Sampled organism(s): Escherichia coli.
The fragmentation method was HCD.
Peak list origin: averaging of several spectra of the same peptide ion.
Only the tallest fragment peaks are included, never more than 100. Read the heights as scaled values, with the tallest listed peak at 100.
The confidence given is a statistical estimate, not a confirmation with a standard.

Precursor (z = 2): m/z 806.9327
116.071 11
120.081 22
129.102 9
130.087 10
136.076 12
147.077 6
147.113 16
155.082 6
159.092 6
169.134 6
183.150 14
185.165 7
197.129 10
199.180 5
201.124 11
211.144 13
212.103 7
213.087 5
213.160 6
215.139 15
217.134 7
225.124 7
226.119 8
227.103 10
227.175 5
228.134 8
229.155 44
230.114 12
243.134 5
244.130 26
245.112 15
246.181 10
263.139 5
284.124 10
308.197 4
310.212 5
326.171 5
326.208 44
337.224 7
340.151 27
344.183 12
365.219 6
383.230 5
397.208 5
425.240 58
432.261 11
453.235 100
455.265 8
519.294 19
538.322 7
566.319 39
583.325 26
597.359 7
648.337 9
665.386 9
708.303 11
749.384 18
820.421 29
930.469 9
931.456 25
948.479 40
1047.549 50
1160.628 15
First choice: Q[Gln->pyro-Glu]IDLLVQATESWVK
Match confidence: 99%
Other candidates: none
Molecular formula: C74H117N17O23
Theoretical neutral mass: 1611.8508 Da
Share of listed intensity explained: 62%
Species: Escherichia coli
Stretches of unproven order: Q1-I2
Matched peaks: 147.113 = y1, 246.181 = y2, 432.261 = y3, 519.294 = y4, 648.337 = y5, 749.384 = y6, 820.421 = y7, 948.479 = y8, 1047.549 = y9, 1160.628 = y10, 225.124 = b2, 340.151 = b3, 453.235 = b4, 566.319 = b5, 665.386 = b6, 129.102 = y1-H2O, 130.087 = y1-NH3, 229.155 = y2-NH3, 930.469 = y8-H2O, 931.456 = y8-NH3, 197.129 = a2, 425.240 = a4, 538.322 = a5, 185.165 = int. LV-CO, 199.180 = int. LL-CO, 213.160 = int. LV, 227.175 = int. LL, 228.134 = int. VQ, 159.092 = immonium W